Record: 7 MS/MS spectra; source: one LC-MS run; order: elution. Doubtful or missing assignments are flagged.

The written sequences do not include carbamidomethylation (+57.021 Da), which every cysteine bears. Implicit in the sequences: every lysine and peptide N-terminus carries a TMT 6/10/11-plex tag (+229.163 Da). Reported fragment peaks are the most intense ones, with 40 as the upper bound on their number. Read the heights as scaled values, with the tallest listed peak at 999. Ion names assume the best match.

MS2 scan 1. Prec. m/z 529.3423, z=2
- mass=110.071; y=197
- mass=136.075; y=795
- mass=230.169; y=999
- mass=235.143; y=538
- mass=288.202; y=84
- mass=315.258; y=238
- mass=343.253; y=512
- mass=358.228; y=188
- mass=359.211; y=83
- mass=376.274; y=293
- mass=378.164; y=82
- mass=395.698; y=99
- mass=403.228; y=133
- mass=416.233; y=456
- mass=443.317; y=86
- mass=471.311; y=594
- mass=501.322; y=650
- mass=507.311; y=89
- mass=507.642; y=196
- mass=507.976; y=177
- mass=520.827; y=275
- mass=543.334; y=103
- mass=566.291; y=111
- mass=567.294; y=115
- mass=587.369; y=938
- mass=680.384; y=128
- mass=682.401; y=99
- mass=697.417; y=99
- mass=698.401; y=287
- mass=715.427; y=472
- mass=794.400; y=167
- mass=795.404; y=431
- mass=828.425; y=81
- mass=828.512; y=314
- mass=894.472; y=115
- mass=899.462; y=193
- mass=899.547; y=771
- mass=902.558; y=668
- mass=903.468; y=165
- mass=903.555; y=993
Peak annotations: no ion series assigned
Assignment: unassigned

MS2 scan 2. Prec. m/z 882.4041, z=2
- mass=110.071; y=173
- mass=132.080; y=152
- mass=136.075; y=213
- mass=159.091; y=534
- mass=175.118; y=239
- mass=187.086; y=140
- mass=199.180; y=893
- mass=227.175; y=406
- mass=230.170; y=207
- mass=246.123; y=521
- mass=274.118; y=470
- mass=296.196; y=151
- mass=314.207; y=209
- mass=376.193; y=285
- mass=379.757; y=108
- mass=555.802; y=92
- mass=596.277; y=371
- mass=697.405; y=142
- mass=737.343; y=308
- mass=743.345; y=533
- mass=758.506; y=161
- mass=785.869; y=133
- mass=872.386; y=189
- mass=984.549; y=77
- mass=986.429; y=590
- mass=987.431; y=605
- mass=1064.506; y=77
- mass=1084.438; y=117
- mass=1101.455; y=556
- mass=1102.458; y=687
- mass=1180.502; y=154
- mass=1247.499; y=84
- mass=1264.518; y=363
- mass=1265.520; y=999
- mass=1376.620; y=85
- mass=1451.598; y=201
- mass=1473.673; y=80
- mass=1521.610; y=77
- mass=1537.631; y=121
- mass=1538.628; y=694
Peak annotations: no ion series assigned
Assignment: unassigned

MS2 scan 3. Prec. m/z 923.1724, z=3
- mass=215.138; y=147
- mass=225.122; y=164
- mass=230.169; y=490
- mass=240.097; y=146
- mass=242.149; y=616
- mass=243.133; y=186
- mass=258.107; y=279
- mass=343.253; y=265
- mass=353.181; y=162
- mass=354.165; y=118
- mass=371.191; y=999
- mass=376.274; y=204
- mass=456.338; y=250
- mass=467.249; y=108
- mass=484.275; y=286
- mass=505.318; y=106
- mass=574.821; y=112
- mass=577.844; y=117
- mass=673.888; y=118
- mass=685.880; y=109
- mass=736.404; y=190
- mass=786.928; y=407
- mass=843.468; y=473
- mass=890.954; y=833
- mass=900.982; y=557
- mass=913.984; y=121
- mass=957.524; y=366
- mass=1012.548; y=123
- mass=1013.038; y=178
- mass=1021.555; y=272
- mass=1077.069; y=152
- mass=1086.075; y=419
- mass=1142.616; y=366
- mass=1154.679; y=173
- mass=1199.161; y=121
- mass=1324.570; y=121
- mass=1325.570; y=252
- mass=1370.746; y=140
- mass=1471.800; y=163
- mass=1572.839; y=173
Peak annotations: no ion series assigned
Assignment: none found

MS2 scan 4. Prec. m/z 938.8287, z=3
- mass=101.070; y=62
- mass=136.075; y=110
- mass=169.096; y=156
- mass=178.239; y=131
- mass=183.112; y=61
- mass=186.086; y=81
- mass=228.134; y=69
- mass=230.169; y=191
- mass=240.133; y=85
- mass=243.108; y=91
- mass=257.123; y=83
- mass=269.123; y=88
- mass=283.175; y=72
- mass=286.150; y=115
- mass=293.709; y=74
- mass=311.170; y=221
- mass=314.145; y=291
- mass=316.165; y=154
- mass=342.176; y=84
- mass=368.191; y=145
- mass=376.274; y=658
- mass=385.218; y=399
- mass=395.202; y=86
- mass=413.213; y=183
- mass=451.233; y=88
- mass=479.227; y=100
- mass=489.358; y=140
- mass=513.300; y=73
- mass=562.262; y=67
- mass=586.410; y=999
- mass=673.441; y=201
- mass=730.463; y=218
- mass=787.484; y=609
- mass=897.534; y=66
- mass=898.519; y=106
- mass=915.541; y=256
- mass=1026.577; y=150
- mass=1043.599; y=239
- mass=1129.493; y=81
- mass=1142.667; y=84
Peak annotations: no ion series assigned
Assignment: unassigned

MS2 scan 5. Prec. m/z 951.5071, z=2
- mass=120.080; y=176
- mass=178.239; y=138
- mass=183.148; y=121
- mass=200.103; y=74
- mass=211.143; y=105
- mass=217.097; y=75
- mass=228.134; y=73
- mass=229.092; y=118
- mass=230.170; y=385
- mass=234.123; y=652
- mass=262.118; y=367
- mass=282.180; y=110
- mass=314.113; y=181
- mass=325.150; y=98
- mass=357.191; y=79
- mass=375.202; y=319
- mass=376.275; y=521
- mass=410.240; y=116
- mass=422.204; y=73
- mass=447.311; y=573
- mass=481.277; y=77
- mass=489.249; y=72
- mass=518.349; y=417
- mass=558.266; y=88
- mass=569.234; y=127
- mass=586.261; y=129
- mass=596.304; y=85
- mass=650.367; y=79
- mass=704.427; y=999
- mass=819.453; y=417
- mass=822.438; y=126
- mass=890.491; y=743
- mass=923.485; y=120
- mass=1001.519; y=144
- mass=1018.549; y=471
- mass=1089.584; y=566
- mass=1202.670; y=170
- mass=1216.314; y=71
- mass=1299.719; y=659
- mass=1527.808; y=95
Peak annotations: no ion series assigned
Assignment: unknown

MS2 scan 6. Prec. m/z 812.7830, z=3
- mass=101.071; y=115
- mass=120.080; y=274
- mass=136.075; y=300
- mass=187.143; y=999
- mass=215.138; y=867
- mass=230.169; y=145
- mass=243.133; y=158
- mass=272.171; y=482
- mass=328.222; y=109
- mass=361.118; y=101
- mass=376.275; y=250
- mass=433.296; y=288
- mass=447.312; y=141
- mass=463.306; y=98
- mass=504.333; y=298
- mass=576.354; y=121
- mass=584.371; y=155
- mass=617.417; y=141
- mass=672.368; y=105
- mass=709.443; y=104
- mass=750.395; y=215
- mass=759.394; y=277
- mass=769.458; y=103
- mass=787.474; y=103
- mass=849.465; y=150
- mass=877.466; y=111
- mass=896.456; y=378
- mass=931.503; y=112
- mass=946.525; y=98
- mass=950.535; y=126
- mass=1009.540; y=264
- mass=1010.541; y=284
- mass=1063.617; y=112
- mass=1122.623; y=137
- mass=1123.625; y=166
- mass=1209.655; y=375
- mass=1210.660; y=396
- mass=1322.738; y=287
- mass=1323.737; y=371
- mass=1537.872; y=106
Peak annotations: no ion series assigned
Assignment: not identified

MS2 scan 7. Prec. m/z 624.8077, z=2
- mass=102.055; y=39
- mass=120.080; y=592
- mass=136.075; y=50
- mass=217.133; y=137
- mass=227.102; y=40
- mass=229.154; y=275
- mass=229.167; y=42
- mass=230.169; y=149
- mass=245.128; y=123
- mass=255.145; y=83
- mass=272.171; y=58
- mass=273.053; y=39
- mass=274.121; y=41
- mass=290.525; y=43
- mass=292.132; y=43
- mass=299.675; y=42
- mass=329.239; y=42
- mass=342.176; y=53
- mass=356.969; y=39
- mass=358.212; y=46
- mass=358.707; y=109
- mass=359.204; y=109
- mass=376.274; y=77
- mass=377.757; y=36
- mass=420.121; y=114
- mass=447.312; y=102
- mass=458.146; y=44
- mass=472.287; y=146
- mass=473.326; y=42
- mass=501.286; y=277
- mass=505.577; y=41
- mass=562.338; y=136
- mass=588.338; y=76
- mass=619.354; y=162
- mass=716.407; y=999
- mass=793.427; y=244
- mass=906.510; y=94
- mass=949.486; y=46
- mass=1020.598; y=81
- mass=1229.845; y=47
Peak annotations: no ion series assigned
Assignment: none found

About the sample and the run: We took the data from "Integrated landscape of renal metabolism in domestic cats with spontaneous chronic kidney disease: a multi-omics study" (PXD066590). The material is from Felis catus. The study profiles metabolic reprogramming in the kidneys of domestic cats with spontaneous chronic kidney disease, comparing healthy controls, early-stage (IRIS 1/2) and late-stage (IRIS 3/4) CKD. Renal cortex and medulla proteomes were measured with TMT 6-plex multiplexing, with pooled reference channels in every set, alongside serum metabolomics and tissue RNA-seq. Sample details: material: kidney cortex. The digest was prepared with trypsin. Data were collected on Orbitrap Fusion Lumos.